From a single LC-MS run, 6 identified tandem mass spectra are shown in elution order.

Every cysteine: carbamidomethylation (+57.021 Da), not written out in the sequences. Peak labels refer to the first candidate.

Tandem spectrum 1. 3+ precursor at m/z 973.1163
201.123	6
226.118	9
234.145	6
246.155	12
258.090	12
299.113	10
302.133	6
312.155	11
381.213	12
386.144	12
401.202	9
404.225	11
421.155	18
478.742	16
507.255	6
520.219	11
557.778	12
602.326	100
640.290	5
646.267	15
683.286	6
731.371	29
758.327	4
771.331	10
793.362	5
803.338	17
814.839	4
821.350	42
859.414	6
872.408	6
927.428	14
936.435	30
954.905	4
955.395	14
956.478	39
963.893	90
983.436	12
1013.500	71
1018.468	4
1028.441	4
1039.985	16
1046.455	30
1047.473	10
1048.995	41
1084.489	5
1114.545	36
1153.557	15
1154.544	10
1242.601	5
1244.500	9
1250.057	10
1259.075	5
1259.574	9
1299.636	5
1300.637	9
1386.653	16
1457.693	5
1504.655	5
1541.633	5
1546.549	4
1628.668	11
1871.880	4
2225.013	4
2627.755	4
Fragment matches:
246.155  y2 +RA
404.225  y4 +SA
602.326  y6 +PT
731.371  y7 +E
956.478  y9 +PQ
478.742  y9²⁺
1013.500  y10 +G
507.255  y10²⁺
1114.545  y11 +T
557.778  y11²⁺
1242.601  y12 +Q
1299.636  y13 +G
1386.653  y14 +S
1457.693  y15 +A
1871.880  y19
936.435  y19²⁺
1048.995  y22²⁺ +PGA
1259.075  y25²⁺ +PCY
201.123  b2 +VT
401.202  b4 +EA
821.350  b7 +PCY
1046.455  b10 +PGA
927.428  y19-H2O²⁺
1039.985  y22-H2O²⁺
1250.057  y25-H2O²⁺
312.155  b3-H2O
803.338  b7-H2O
1028.441  b10-H2O
1018.468  a10
226.118  internal PQ
258.090  internal PC
302.133  internal TEA
421.155  internal PCY
640.290  internal PQEPTS
646.267  internal PCYPGA
1259.574  y25²⁺ isotope
Candidate: VTEAPCYPGAPSTEASGQTGPQEPTSARA (99%)
Measured neutral mass: 2916.327 Da

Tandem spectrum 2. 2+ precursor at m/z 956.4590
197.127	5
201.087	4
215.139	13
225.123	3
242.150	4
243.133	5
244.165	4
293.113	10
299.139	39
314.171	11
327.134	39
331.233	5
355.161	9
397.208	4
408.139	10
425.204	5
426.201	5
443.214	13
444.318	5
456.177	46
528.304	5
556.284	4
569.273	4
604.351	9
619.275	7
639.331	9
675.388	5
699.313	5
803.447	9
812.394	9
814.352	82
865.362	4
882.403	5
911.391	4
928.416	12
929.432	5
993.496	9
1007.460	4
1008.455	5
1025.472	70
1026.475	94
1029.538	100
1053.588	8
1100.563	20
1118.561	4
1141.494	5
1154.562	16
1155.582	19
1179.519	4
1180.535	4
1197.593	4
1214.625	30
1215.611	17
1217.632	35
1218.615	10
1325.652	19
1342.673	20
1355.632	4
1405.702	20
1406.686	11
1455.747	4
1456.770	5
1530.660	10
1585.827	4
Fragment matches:
331.233  y3 +LAK
444.318  y4 +L
604.351  y5 +C
675.388  y6 +A
803.447  y7 +Q
1029.538  y9 +PE
1100.563  y10 +A
1214.625  y11 +N
1342.673  y12 +Q
1455.747  y13 +I
327.134  b2 +YY
456.177  b3 +E
882.403  b7
1197.593  y11-NH3
1325.652  y12-NH3
865.362  b7-NH3
299.139  a2
355.161  internal PEQ
426.201  internal APEQ
699.313  internal PEQACL
Candidate: YYEIQNAPEQACLLAK isolated at M+1 (90%)
Measured neutral mass: 1910.903 Da (M+1 peak)

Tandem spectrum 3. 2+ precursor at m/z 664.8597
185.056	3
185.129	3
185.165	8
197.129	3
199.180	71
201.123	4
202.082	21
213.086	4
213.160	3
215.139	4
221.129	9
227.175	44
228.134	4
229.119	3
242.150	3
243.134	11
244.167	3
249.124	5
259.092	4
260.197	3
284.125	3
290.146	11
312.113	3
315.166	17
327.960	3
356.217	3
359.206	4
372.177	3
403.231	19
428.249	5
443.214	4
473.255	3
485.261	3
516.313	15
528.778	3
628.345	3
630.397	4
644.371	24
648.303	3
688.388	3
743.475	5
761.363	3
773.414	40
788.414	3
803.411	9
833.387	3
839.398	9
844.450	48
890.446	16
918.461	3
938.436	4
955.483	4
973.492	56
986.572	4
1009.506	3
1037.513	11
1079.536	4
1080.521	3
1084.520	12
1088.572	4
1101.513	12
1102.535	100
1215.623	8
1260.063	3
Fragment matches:
290.146  y2 +DR
403.231  y3 +L
516.313  y4 +L
644.371  y5 +Q
773.414  y6 +E
844.450  y7 +A
973.492  y8 +E
1102.535  y9 +E
1215.623  y10 +L
227.175  b2 +LL
356.217  b3 +E
485.261  b4 +E
955.483  y8-H2O
1084.520  y9-H2O
199.180  a2
201.123  internal LD-CO
215.139  internal LE-CO
229.119  internal LD
242.150  internal QL
243.134  internal LE
259.092  internal EE
372.177  internal LEE
443.214  internal LEEA
Candidate: LLEEAEQLLDR (99%)
Measured neutral mass: 1327.705 Da

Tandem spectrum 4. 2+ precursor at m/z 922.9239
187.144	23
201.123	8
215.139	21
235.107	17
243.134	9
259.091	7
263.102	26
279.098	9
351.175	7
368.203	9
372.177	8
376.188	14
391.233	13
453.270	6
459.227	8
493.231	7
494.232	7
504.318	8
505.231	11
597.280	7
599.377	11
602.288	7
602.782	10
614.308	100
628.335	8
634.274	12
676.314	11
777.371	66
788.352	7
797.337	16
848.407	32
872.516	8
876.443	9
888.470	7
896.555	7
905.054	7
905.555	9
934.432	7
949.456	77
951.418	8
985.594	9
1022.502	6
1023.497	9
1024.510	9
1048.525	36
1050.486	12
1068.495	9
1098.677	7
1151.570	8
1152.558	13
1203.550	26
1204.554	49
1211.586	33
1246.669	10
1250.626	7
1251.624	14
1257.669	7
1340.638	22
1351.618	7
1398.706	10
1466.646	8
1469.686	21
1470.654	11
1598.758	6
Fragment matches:
614.308  y5
777.371  y6 +Y
848.407  y7 +A
949.456  y8 +T
1048.525  y9 +V
1211.586  y10 +Y
1340.638  y11 +E
1469.686  y12 +E
263.102  b2 +DF
376.188  b3 +I
505.231  b4 +E
634.274  b5 +E
797.337  b6 +Y
1068.495  b9 +VTA
1598.758  b13
597.280  y5-NH3
1050.486  b9-H2O
235.107  a2
201.123  internal VT
215.139  internal IE-CO
243.134  internal IE
259.091  internal EE
368.203  internal PNR
372.177  internal IEE
493.231  internal EYVT
Candidate: DFIEEYVTAYPNRPM (99%)
Measured neutral mass: 1843.833 Da

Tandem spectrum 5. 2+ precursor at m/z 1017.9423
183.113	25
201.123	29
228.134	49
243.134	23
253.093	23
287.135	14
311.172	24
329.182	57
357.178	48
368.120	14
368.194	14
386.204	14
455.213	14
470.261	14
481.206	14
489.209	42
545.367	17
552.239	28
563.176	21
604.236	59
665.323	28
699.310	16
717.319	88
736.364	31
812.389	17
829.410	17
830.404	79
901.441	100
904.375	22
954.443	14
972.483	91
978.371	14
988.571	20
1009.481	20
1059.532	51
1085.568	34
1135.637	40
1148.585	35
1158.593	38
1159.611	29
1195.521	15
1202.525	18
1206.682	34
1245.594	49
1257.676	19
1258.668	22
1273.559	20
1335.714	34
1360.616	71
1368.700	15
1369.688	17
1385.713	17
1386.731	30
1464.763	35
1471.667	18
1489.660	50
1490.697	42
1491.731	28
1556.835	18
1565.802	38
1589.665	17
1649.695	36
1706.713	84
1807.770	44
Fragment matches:
489.209  y4
604.236  y5 +D
717.319  y6 +L
830.404  y7 +L
901.441  y8 +A
972.483  y9 +A
1085.568  y10 +L
1245.594  y11 +C
1360.616  y12 +D
1489.660  y13 +E
1649.695  y14 +C
1706.713  y15 +G
1807.770  y16 +T
228.134  b3 +GAV
329.182  b4 +T
386.204  b5 +G
699.310  y6-H2O
812.389  y7-H2O
311.172  b4-H2O
368.194  b5-H2O
183.113  internal VT-H2O
201.123  internal VT
253.093  internal DH
368.120  internal DHD
481.206  internal LDHD
Candidate: GAVTGCEDCLAALLDHDAF (99%)
Measured neutral mass: 2033.870 Da

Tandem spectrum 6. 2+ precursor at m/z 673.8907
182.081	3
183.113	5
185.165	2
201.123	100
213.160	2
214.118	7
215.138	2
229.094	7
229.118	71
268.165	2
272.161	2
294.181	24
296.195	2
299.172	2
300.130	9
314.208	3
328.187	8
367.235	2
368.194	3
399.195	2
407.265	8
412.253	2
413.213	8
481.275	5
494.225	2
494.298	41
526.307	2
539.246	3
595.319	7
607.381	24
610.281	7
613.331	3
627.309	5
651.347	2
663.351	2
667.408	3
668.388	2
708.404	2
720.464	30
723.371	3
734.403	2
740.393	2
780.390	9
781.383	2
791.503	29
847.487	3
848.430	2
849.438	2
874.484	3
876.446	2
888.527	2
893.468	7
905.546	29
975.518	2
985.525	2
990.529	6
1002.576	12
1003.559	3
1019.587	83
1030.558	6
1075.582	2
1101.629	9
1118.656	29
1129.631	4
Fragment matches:
294.181  y2 +FK
407.265  y3 +I
494.298  y4 +S
607.381  y5 +L
720.464  y6 +L
791.503  y7 +A
905.546  y8 +N
1019.587  y9 +N
1118.656  y10 +V
229.118  b2 +N(+0.98)L
328.187  b3 +V
627.309  b6 +NNA
740.393  b7 +L
1101.629  y10-NH3
539.246  b5-NH3
610.281  b6-NH3
723.371  b7-NH3
201.123  a2
185.165  internal LV-CO
213.160  internal LV
214.118  internal VN
229.094  internal NN
296.195  internal LLS-H2O
299.172  internal NAL
300.130  internal NNA
314.208  internal LLS
412.253  internal NALL
413.213  internal NNAL
Candidate: N(+0.98)LVNNALLSIFK (99%)
Measured neutral mass: 1345.767 Da

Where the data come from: This one is from Homo sapiens. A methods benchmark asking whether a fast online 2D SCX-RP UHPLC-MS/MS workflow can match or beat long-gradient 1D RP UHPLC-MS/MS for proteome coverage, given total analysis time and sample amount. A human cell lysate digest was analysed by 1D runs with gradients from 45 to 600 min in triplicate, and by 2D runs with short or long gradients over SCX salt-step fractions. Conditions of this sample: run type: fraction series; material: cell lysate tryptic digest; method: 2D SCX-RP UHPLC-MS/MS, long gradients; fraction: SCX 10 mM salt step. Fragmentation technique: HCD.